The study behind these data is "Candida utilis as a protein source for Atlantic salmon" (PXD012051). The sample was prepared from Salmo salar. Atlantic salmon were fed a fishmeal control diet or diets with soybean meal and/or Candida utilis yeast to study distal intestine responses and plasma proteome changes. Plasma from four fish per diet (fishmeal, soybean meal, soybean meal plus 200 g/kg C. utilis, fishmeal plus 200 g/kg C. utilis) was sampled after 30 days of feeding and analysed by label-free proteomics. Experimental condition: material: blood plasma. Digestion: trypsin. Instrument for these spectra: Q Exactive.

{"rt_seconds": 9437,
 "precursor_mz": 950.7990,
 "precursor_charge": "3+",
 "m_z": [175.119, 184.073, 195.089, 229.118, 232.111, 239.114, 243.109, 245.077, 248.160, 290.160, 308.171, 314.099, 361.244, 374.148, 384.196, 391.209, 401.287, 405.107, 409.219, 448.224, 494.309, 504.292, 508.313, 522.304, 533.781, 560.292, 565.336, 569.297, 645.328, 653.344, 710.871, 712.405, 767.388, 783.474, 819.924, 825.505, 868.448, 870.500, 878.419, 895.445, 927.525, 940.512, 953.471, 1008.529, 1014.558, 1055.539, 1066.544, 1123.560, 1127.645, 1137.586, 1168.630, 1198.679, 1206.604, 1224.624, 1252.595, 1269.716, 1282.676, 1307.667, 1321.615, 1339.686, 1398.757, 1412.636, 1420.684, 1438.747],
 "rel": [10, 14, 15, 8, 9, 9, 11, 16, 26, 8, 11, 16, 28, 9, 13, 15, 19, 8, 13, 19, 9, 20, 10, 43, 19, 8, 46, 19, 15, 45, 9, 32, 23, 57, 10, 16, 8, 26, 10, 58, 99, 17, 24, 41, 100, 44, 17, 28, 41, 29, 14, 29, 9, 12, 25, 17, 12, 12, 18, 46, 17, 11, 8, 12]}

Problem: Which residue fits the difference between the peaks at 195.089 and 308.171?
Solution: Delta = 113.082; match: leucine or isoleucine (L/I) (residue mass 113.084).

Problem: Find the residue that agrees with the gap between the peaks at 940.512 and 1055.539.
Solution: The observed gap, 115.027, agrees with the residue mass of aspartate (D), 115.027.

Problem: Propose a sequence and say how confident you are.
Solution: HGITIMNQIDEC[Carbamidomethyl]VGNLDDLFGFLTK
Chance of being right: 99%

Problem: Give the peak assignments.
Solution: 195.089 = b2, 229.118 = ID internal, 243.109 = NQ internal, 245.077 = DE internal, 248.160 = y2, 290.160 = b3-H2O, 308.171 = b3, 361.244 = y3, 374.148 = MNQ internal, 384.196 = b7^2+, 391.209 = b4-H2O, 405.107 = DEC[Carbamidomethyl] internal, 409.219 = b4, 448.224 = b8^2+, 494.309 = a5, 504.292 = b5-H2O, 508.313 = y4, 522.304 = b5, 565.336 = y5, 653.344 = b6, 710.871 = y13-H2O^2+, 712.405 = y6, 767.388 = b7, 878.419 = b8-NH3, 895.445 = b8, 940.512 = y8, 1008.529 = b9, 1055.539 = y9, 1123.560 = b10, 1168.630 = y10, 1252.595 = b11, 1282.676 = y11, 1339.686 = y12, 1412.636 = b12, 1438.747 = y13

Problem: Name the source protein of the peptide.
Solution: Alpha-globin (Q91990), residues 60 to 84.